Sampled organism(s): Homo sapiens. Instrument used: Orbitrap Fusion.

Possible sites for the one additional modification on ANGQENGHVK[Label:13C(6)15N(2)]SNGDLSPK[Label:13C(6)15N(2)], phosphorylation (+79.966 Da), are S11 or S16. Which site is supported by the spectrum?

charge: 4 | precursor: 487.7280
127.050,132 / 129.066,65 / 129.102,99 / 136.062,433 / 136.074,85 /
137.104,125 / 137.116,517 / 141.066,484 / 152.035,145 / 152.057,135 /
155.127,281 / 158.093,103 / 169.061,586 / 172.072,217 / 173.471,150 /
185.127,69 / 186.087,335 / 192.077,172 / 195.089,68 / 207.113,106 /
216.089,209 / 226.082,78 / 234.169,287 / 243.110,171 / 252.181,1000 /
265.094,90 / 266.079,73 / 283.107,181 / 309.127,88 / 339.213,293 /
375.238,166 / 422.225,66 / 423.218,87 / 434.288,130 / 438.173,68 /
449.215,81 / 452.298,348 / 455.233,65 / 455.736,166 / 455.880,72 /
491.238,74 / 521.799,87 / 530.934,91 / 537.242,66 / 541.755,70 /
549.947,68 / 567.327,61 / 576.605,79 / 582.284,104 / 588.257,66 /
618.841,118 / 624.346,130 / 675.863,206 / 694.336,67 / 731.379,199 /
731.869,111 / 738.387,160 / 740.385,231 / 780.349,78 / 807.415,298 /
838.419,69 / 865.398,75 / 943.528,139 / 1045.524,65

Fits S11, not S16: y(3) at 339.213, y(4) at 452.298 and y(7) at 738.387. The modification is placed on S11, which gives ANGQENGHVK[Label:13C(6)15N(2)]S[Phospho]NGDLSPK[Label:13C(6)15N(2)].

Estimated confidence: 99%
Ion assignments:
137.116,y(1)-H2O
155.127,y(1)
158.093,a(2)
169.061,b(2)-NH3
172.072,internal-NG
186.087,b(2)
195.089,internal-GH
226.082,b(3)-NH3
234.169,y(2)-H2O
243.110,b(3)
252.181,y(2)
309.127,internal-NGH
339.213,y(3)
434.288,y(4)-H2O
438.173,internal-ENGH
452.298,y(4)
521.799,y(10)-H3PO4++
567.327,y(5)
618.841,y(12)-H3PO4++
624.346,y(6)
675.863,y(13)-H3PO4++
738.387,y(7)
740.385,y(14)-H3PO4++
807.415,y(8)-H3PO4
943.528,y(9)-H3PO4